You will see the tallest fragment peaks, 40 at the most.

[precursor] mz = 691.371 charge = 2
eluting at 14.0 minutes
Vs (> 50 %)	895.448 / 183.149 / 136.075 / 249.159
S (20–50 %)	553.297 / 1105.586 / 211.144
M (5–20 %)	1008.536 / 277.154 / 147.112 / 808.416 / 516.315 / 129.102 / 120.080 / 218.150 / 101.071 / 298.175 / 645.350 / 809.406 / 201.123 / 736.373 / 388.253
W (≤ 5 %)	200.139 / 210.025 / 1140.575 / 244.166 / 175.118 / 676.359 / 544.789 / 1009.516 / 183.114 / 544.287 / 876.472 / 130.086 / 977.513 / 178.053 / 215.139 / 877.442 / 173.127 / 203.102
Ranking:
* LYPISYEQGLAK	firm
Modified residues: none | Formula: C65H100N14O19 | Share of listed intensity explained: 89% | Protein's organism: Dictyostelium discoideum | Neutral mass: 1380.727 Da | Residues the ladder does not order: L1-Y2, G9-L10
Ion assignments:
* 101.071 = immonium Q
* 129.102 = y1-H2O
* 130.086 = y1-NH3
* 136.075 = immonium Y
* 147.112 = y1
* 183.149 = int PI-CO
* 200.139 = y2-H2O
* 201.123 = y2-NH3
* 211.144 = int PI
* 218.150 = y2
* 249.159 = a2
* 277.154 = b2
* 298.175 = int PIS
* 388.253 = y4
* 516.315 = y5
* 544.287 = y10-H2O(2+)
* 544.789 = y10-NH3(2+)
* 553.297 = y10(2+)
* 645.350 = y6
* 808.416 = y7
* 877.442 = y8-H2O
* 895.448 = y8
* 1008.536 = y9
* 1105.586 = y10

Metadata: Species in the dataset: Dictyostelium discoideum and Salmonella enterica subsp. enterica serovar Typhimurium str. 14028S. Recorded for this sample: fraction: gel slice 1. The sample was digested using trypsin. Spectra from Q Exactive, fragmentation method HCD.